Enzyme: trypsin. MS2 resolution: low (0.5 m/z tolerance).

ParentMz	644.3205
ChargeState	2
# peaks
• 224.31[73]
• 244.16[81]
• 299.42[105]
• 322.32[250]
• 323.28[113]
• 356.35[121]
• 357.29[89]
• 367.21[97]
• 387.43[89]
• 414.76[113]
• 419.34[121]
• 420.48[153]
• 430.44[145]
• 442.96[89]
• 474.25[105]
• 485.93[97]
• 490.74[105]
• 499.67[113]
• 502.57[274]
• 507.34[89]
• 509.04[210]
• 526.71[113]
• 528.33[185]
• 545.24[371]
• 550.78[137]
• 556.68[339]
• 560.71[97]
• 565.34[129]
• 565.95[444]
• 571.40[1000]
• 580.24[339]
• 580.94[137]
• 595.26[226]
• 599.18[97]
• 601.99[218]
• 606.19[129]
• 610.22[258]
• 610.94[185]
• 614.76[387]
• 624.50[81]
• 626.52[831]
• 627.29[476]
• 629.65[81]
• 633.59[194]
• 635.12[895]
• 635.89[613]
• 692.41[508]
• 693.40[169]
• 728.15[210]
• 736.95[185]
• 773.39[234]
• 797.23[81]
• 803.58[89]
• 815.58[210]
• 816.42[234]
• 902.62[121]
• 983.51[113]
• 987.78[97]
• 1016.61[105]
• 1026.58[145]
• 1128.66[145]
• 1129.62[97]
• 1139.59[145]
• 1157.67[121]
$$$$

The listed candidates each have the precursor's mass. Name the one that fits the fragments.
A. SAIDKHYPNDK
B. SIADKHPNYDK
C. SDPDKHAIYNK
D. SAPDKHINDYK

A. b and y ions matched to peaks: 10 for A, 7 for B, 2 for C and 5 for D.

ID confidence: secure, 99%
What each peak is:
- b10²⁺, 571.40
- parent-H2O²⁺, 635.12
- y6, 773.39
- y8²⁺, 509.04
- b7, 815.58
- b9, 1026.58
- y9²⁺, 565.34
- y8, 1016.61
- y6²⁺ or b4, 387.43
- a3 or y2-H2O, 244.16